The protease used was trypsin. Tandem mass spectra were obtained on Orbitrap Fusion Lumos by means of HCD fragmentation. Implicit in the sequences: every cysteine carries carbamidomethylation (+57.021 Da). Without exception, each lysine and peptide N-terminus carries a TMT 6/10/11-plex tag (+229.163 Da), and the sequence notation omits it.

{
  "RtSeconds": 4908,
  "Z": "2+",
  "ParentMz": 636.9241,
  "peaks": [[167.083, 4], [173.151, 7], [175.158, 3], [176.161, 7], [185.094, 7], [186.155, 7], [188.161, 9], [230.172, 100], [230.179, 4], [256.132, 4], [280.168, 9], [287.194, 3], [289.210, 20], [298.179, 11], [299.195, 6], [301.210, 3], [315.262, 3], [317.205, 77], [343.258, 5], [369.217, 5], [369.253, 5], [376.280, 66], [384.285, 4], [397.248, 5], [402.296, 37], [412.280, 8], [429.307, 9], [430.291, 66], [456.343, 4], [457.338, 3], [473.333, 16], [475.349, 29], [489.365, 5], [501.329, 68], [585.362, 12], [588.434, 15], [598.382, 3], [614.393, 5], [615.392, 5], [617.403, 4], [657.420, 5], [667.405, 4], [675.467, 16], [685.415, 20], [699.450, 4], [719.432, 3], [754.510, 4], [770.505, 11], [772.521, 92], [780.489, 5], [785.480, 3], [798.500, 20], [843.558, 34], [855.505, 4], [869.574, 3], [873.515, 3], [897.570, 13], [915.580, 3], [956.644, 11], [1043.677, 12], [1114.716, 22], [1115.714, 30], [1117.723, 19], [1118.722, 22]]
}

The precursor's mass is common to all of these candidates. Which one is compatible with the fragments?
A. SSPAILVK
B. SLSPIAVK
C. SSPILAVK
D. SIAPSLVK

D, which is SIAPSLVK.

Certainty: near certain, 99%
Interpreted peaks: y1 376.280 | y2 475.349 | y3 588.434 | y4 675.467 | y5 772.521 | y6 843.558 | y7 956.644 | b1 317.205 | b2 430.291 | b3 501.329 | b4 598.382 | b5 685.415 | b6 798.500 | b7 897.570 | y2-18 457.338 | y5-18 754.510 | b2-18 412.280 | b5-18 667.405 | b6-18 780.489 | a1 289.210 | a2 402.296 | a3 473.333 | a5 657.420 | a6 770.505 | a7 869.574 | internal PS-18 167.083 | internal PS 185.094 | internal APS 256.132 | internal PSL-18 280.168 | internal PSL 298.179 | internal IAPS 369.217 | internal PSLV 397.248 | intact tag 230.172